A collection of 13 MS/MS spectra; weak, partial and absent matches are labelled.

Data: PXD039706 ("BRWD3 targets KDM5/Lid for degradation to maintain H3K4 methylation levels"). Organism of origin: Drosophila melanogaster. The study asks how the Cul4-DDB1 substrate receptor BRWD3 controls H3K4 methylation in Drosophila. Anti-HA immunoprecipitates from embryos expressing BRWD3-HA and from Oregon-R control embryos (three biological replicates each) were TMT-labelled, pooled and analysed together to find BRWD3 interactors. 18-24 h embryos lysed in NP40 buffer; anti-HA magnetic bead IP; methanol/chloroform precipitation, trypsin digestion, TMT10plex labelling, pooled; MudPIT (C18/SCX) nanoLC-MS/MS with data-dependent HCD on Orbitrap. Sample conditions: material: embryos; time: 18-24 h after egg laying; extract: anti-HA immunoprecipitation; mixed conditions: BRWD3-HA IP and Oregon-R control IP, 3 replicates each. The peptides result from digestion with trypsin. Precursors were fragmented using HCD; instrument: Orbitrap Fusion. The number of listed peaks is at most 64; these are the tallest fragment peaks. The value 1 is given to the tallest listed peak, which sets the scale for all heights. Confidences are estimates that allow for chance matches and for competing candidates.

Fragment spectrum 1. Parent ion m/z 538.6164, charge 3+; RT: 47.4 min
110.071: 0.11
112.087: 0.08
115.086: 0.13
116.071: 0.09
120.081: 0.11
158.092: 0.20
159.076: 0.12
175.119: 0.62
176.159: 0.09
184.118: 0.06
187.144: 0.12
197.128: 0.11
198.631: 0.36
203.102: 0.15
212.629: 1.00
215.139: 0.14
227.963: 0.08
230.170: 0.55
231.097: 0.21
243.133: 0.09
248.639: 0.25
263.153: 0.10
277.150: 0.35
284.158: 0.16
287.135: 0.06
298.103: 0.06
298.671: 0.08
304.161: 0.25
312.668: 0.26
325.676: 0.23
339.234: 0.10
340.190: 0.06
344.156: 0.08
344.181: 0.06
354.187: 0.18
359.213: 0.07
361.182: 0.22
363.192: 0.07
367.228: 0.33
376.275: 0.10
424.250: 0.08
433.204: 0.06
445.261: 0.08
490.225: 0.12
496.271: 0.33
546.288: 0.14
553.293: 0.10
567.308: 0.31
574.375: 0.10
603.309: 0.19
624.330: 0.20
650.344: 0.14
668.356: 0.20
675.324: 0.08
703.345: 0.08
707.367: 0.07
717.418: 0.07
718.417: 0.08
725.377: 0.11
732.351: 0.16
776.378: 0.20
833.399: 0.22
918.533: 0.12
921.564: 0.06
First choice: [TMT6plex]-H[Carbamidomethyl]EATITELEER
ID confidence: possible
Runners-up: [TMT6plex]-HE[Carbamidomethyl]ATITELEER, unlikely; [TMT6plex]-HEATITELEE[Carbamidomethyl]R, unlikely
Labelled peaks for the leading candidate: 212.629 = b1 2+ | 175.119 = y1 | 230.170 = cleaved tag | 277.150 = b2 2+ | 312.668 = b3 2+ | 304.161 = y2 | 624.330 = b3 | 776.378 = y6 | 158.092 = y1-NH3 | 354.187 = b4-H2O 2+ | 546.288 = y4 | 110.071 = immonium H | 725.377 = b4 | 553.293 = b2 | 112.087 = immonium R-NH3 | 675.324 = y5 | 424.250 = b1 | 707.367 = b4-H2O | 363.192 = b4 2+ | 344.181 = internal-ITE | 287.135 = y2-NH3 | 433.204 = y3

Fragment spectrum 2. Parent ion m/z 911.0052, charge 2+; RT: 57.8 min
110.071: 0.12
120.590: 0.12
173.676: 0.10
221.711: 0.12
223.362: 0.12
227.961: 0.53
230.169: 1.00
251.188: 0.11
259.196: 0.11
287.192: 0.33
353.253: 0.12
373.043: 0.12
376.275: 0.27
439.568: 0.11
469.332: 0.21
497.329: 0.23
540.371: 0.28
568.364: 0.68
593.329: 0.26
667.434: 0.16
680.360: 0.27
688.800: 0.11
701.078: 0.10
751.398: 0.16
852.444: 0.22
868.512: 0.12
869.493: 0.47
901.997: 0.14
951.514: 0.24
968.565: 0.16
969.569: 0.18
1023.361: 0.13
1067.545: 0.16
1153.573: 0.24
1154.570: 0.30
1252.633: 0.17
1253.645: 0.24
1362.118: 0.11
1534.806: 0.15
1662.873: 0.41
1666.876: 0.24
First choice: [TMT6plex]-GPLAVSDVTASGC[Carbamidomethyl]K[TMT6plex] at M+1
ID confidence: confident
Backbone bonds with an ion: 10 of 13
Labelled peaks: 230.169 = cleaved tag | 568.364 = b4 | 869.493 = b7 | 287.192 = b1 | 1154.570 = y9 iso1 | 540.371 = a4 | 680.360 = y4 | 376.275 = y1 | 593.329 = y3 | 951.514 = y7 | 1253.645 = y10 iso1 | 1153.573 = y9 | 497.329 = b3 | 852.444 = y6 | 469.332 = a3 | 969.569 = b8 iso1 | 1252.633 = y10 | 968.565 = b8 | 751.398 = y5 | 667.434 = b5 | 901.997 = prec-NH3 2+ | 259.196 = a1

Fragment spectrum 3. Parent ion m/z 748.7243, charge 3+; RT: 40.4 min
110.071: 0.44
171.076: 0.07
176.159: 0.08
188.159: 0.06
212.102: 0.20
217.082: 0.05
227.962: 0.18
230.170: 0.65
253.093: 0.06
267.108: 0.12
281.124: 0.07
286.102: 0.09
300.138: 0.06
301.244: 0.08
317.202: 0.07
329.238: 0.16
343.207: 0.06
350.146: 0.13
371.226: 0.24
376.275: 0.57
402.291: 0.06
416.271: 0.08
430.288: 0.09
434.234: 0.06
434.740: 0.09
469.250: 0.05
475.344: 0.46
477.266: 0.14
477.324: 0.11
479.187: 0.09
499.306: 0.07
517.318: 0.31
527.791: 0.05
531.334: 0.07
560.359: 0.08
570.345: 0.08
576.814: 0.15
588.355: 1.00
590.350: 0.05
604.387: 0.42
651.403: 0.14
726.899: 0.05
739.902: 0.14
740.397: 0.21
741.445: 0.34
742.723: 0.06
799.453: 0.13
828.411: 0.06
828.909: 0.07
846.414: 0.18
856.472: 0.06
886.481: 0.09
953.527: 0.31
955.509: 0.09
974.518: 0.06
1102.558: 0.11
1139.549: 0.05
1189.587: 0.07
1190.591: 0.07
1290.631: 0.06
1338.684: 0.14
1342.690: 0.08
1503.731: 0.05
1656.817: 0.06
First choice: [TMT6plex]-VSTAPNSSESTPDHEVK[TMT6plex] at M+1
ID confidence: confident
Backbone bonds with an ion: 14 of 16
Labelled peaks: 588.355 = b4 | 230.170 = cleaved tag | 376.275 = y1 | 475.344 = y2 | 110.071 = immonium H | 604.387 = y3 | 741.445 = y4 | 517.318 = b3 | 953.527 = y6 | 371.226 = y4 2+ | 212.102 = internal-PN | 329.238 = b1 | 477.266 = y6 2+ | 350.146 = internal-PDH | 799.453 = b6 | 267.108 = internal-HE | 1102.558 = b9 | 479.187 = internal-PDHE | 955.509 = b8-H2O | 886.481 = b7 | 301.244 = a1 | 560.359 = a4 | 570.345 = b4-H2O | 416.271 = b2 | 828.909 = y13 2+ iso1 | 1190.591 = b10 iso1 | 499.306 = b3-H2O | 1189.587 = b10 | 253.093 = internal-DH | 856.472 = y5 | 1290.631 = b11 | 828.411 = y13 2+ | 527.791 = y7 2+ | 217.082 = internal-SE

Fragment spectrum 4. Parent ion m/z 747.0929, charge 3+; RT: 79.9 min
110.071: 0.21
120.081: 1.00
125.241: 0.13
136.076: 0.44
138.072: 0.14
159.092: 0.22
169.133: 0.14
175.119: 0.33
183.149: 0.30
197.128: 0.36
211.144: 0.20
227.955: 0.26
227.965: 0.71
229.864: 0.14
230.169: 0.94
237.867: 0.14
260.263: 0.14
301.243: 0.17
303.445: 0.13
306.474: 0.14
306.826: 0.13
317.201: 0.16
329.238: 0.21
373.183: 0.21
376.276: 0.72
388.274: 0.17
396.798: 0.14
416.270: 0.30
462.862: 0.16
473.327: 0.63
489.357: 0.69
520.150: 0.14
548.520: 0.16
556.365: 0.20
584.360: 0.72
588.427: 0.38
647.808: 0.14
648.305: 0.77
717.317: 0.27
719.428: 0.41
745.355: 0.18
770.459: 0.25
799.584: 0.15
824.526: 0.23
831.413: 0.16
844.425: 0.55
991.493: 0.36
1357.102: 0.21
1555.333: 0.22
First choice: [TMT6plex]-TDSDPVFLSTGSTLVIK[TMT6plex] at M+1
ID confidence: probable
Backbone bonds with an ion: 7 of 16
Labelled peaks: 120.081 = immonium F | 230.169 = cleaved tag | 648.305 = b4 | 376.276 = y1 | 489.357 = y2 | 844.425 = b6 | 588.427 = y3 | 991.493 = b7 | 745.355 = b5

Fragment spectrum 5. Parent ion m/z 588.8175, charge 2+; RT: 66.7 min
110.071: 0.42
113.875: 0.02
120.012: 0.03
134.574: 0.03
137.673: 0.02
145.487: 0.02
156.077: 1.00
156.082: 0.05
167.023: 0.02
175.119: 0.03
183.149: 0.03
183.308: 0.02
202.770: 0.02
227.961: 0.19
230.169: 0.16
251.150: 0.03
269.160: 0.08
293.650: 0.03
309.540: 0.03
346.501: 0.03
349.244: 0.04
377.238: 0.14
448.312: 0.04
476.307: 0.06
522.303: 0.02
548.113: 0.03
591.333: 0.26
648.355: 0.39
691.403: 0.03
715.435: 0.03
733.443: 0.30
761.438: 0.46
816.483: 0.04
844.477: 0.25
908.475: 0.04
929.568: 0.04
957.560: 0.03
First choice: [TMT6plex]-FVDGLM[Oxidation]IH
ID confidence: confident
Backbone bonds with an ion: 7 of 7
Labelled peaks: 156.077 = y1 | 761.438 = b5 | 110.071 = immonium H | 648.355 = b4 | 733.443 = a5 | 591.333 = b3 | 844.477 = b6-CH4SO | 230.169 = cleaved tag | 377.238 = b1 | 269.160 = y2 | 476.307 = b2 | 448.312 = a2 | 908.475 = b6 | 349.244 = a1 | 957.560 = b7-CH4SO | 251.150 = y2-H2O | 522.303 = y5-CH4SO

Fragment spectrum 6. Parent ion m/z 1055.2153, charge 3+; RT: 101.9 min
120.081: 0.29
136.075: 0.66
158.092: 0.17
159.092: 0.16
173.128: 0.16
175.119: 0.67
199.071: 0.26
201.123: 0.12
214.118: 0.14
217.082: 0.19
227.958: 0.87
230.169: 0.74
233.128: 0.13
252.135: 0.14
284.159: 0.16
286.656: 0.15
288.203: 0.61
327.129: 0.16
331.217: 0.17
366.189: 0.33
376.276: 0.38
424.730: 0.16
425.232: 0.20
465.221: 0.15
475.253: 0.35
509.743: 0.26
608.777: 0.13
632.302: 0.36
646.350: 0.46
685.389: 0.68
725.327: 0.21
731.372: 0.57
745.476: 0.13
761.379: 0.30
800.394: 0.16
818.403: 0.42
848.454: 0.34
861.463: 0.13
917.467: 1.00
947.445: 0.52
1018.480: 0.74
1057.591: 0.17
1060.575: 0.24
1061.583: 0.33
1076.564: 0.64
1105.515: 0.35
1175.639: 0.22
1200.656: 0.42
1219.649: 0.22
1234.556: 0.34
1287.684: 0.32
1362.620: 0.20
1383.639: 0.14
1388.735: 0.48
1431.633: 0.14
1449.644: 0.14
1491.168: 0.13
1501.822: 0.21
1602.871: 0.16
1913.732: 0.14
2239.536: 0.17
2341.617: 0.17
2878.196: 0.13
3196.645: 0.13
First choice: [TMT6plex]-MNPLYIDVVVGGVDNEGTPYLANVDLR at M+1
ID confidence: likely
Runners-up: [TMT6plex]-MNPLYIDVVVGGVDN[Deamidated]EGTPYLANVDLR, unlikely
Organism: Drosophila melanogaster
Labelled peaks for the leading candidate: 230.169 = cleaved tag | 685.389 = b4 | 175.119 = y1 | 136.075 = immonium Y | 1076.564 = b7 | 288.203 = y2 | 731.372 = y13 2+ | 475.253 = b2 | 848.454 = b5 | 1061.583 = y9 iso1 | 1060.575 = y9 | 1175.639 = b8 | 158.092 = y1-NH3 | 214.118 = internal-VGG

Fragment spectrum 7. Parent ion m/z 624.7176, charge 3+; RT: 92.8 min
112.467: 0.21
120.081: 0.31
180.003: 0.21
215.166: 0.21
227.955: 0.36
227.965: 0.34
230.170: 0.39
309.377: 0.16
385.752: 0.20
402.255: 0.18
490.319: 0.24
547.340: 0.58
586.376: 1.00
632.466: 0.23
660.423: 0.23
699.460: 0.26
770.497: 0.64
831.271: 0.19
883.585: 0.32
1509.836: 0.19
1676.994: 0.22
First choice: [TMT6plex]-TAIALAIAQELGNK[TMT6plex] at M+1
ID confidence: confident
Backbone bonds with an ion: 8 of 13 | Organism: Drosophila melanogaster
Labelled peaks: 586.376 = b4 | 770.497 = b6 | 547.340 = y3 | 230.170 = cleaved tag | 883.585 = b7 | 699.460 = b5 | 490.319 = y2 | 660.423 = y4 | 402.255 = b2

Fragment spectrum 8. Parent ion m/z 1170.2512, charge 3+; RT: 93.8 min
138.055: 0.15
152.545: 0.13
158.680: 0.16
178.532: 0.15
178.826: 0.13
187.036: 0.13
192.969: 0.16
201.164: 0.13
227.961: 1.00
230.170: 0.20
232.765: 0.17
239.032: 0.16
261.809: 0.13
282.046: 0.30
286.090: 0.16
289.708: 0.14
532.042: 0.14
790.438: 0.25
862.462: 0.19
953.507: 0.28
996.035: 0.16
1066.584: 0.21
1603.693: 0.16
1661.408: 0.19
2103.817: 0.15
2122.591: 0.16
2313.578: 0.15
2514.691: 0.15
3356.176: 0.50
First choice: [TMT6plex]-QNLNYC[Carbamidomethyl]GQDSISQVDVDLYLYATTIQTR at M+1
ID confidence: possible
Labelled peaks: 953.507 = y8 | 790.438 = y7 | 1066.584 = y9 | 230.170 = cleaved tag | 862.462 = b5

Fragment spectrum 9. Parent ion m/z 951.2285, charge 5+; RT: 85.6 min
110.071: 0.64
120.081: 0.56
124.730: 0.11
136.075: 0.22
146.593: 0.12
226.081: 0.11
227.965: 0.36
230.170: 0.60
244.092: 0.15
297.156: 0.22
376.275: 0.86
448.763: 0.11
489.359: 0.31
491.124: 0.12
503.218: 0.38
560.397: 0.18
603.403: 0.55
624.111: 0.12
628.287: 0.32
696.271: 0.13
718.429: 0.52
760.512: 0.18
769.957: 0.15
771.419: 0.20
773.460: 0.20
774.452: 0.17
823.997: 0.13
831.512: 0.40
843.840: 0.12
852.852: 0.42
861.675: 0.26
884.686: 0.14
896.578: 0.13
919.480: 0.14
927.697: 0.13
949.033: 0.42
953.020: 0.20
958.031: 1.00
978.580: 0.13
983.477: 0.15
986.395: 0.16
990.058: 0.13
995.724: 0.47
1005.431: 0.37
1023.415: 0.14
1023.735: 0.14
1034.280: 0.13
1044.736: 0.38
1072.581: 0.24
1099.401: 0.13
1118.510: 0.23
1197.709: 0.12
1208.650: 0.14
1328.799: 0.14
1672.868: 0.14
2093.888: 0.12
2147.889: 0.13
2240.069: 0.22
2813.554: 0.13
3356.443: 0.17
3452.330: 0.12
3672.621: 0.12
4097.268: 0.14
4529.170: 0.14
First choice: [TMT6plex]-TC[Carbamidomethyl]HFDDIHSSC[Carbamidomethyl]DGPQDHDDNC[Carbamidomethyl]ELM[Oxidation]LLNEATFLDNLK[TMT6plex] at M+1
ID confidence: possible
Runners-up: [TMT6plex]-TC[Carbamidomethyl]HFDDIHSSC[Carbamidomethyl]DGP[Oxidation]QDHDDNC[Carbamidomethyl]ELMLLNEATFLDNLK[TMT6plex] at M+1, unlikely; [TMT6plex]-TC[Carbamidomethyl]HFDDIHSSC[Carbamidomethyl]DGPQDHDDN[Deamidated]C[Carbamidomethyl]ELM[Oxidation]LLNEATFLDNLK[TMT6plex], unlikely; [TMT6plex]-TC[Carbamidomethyl]HFDDIHSSC[Carbamidomethyl]DGPQDHDDNC[Carbamidomethyl]ELM[Oxidation]LLN[Deamidated]EATFLDNLK[TMT6plex], unlikely
Organism: Drosophila melanogaster
Labelled peaks for the leading candidate: 958.031 = b22 3+ | 376.275 = y1 | 110.071 = immonium H | 230.170 = cleaved tag | 120.081 = immonium F | 603.403 = y3 | 718.429 = y4 | 995.724 = b23 3+ | 852.852 = b12 2+ | 831.512 = y5 | 1044.736 = b24 3+ | 503.218 = b6 2+ | 1005.431 = b6 | 628.287 = b8 2+ | 489.359 = y2 | 861.675 = b20 3+ | 1118.510 = b7 | 244.092 = internal-QD | 978.580 = y6 | 843.840 = b12-H2O 2+

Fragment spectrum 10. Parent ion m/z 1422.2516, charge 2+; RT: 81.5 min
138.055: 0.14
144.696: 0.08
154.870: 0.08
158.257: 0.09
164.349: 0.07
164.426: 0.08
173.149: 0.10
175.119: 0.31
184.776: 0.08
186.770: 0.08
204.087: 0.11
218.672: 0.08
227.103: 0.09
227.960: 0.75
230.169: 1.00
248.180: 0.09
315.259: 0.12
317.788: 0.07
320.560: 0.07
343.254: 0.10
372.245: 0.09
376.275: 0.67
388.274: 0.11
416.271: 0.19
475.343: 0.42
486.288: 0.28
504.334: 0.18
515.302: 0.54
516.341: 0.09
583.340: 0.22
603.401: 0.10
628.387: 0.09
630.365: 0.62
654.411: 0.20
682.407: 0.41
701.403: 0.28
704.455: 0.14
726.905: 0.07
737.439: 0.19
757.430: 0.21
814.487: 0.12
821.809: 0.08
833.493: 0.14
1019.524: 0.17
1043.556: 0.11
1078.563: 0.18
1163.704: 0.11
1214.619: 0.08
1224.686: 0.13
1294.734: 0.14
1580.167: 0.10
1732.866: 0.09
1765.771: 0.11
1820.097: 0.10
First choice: [TMT6plex]-SVVDAINDNGYLQ[Deamidated]GSFVETVQK[TMT6plex] at M+1
ID confidence: unlikely
Runners-up: [TMT6plex]-SVVDAINDNGYLQGSFVETVQK[TMT6plex] at M+2, unlikely; [TMT6plex]-SVVDAINDN[Deamidated]GYLQGSFVETVQK[TMT6plex] at M+1, unlikely
Organism: Drosophila melanogaster
Labelled peaks for the leading candidate: 230.169 = cleaved tag | 376.275 = y1 | 630.365 = b4 | 701.403 = b5 | 416.271 = b2 | 504.334 = y2 | 704.455 = y4 | 833.493 = y5 | 814.487 = b6 | 1043.556 = b8 | 388.274 = a2 | 603.401 = y3 | 1214.619 = b10

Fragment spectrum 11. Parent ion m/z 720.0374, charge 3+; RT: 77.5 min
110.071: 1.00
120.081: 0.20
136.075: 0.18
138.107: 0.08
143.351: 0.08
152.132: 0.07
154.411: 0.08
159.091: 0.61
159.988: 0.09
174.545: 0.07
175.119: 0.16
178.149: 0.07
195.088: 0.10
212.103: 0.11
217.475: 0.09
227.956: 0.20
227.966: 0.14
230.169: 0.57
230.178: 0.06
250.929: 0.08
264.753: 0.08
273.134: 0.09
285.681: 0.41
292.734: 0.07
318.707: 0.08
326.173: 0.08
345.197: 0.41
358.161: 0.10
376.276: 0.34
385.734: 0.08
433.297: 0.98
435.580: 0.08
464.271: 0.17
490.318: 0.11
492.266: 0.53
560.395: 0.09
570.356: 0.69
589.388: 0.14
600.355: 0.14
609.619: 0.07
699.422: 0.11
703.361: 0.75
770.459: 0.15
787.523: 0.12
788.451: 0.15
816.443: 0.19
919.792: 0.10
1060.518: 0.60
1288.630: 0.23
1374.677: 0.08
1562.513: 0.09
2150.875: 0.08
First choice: [TMT6plex]-DFPNIEDLDNWHGK[TMT6plex]
ID confidence: confident
Backbone bonds with an ion: 9 of 13 | Organism: Drosophila melanogaster
Labelled peaks: 110.071 = immonium H | 433.297 = y2 | 703.361 = b4 | 570.356 = y3 | 159.091 = immonium W | 1060.518 = b7 | 230.169 = cleaved tag | 492.266 = b2 | 285.681 = y3 2+ | 345.197 = b1 | 376.276 = y1 | 1288.630 = b9 | 120.081 = immonium F | 816.443 = b5 | 464.271 = a2 | 788.451 = a5 | 212.103 = internal-PN | 358.161 = internal-IED | 195.088 = internal-HG

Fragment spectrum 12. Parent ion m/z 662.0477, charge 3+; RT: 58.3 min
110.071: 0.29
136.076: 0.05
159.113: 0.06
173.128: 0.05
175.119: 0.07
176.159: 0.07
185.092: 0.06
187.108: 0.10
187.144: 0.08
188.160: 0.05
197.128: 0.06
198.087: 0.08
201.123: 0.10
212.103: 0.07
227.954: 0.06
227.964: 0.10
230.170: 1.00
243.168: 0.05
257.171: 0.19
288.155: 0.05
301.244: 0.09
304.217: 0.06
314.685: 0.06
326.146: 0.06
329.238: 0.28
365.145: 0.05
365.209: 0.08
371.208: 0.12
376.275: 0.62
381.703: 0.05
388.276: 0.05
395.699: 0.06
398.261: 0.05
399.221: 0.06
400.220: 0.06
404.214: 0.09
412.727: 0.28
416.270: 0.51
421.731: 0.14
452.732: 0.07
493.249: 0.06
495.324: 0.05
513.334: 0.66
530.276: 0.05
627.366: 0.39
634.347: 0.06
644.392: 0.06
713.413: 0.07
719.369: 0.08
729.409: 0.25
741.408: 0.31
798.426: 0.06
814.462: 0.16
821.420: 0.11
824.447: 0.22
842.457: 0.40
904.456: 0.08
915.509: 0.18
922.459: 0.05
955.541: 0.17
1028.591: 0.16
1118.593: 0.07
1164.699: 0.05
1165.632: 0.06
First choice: [TMT6plex]-VSPNNTIISVTDHK[TMT6plex] at M+1
ID confidence: confident
Backbone bonds with an ion: 11 of 13 | Organism: Drosophila melanogaster
Labelled peaks: 230.170 = cleaved tag | 513.334 = y2 | 376.275 = y1 | 416.270 = b2 | 842.457 = b6 | 627.366 = b4 | 741.408 = b5 | 110.071 = immonium H | 329.238 = b1 | 729.409 = y4 | 824.447 = b6-H2O | 257.171 = y2 2+ | 915.509 = y6 | 955.541 = b7 | 1028.591 = y7 | 814.462 = a6 | 201.123 = internal-IS | 187.108 = internal-SV | 301.244 = a1 | 365.209 = y4 2+ | 212.103 = internal-PN | 713.413 = a5 | 185.092 = internal-SP | 326.146 = internal-PNN | 159.113 = internal-SV-CO | 314.685 = y3 2+ | 398.261 = b2-H2O | 288.155 = internal-SVT | 173.128 = internal-IS-CO | 495.324 = y2-H2O | 388.276 = a2

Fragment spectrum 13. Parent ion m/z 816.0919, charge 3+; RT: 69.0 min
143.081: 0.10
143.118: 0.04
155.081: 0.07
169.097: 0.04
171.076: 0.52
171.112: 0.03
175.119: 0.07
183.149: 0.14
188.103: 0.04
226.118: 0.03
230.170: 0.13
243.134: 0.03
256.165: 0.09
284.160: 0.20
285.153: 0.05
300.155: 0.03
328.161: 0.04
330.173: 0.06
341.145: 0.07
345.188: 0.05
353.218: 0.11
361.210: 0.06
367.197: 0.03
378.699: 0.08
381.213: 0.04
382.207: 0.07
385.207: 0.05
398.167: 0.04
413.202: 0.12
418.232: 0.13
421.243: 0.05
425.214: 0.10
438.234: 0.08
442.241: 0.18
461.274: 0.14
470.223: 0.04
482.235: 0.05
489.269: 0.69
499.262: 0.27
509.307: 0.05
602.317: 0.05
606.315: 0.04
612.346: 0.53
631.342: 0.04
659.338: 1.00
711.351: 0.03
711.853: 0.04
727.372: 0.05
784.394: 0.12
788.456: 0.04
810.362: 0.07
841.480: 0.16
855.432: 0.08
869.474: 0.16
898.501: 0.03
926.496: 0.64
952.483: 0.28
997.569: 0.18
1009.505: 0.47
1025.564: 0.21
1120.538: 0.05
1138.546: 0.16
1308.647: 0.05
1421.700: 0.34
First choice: [TMT6plex]-MGAP[Oxidation]GPIGVP[Oxidation]GLEGPAGDIGPP[Oxidation]GR
ID confidence: likely
Labelled peaks: 659.338 = b5 | 489.269 = b3 | 926.496 = b8 | 612.346 = y6 | 171.076 = internal-P[Oxidation]G | 1009.505 = y11 | 1421.700 = y15 | 952.483 = y10 | 499.262 = y5 | 1025.564 = b9 | 284.160 = internal-P[Oxidation]GL | 442.241 = y4 | 997.569 = a9 | 1138.546 = y12 | 841.480 = a7 | 869.474 = b7 | 461.274 = a3 | 230.170 = cleaved tag | 418.232 = b2 | 784.394 = y8 | 413.202 = internal-P[Oxidation]GLE | 143.081 = internal-P[Oxidation]G-CO | 425.214 = y4-NH3 | 438.234 = internal-P[Oxidation]GPIG | 855.432 = y9 | 175.119 = y1 | 341.145 = internal-PAGD | 155.081 = internal-GP | 361.210 = b1 | 727.372 = y7 | 345.188 = y3 | 1120.538 = y12-H2O | 482.235 = y5-NH3 | 602.317 = b4 | 1308.647 = y14 | 470.223 = internal-P[Oxidation]GLEG | 328.161 = y3-NH3 | 143.118 = internal-IG-CO | 381.213 = internal-P[Oxidation]GPI | 631.342 = a5 | 169.097 = internal-PA | 711.853 = y15 2+ iso1 | 226.118 = internal-GPA | 171.112 = internal-IG | 300.155 = internal-GLE | 711.351 = y15 2+ | 898.501 = a8 | 243.134 = internal-LE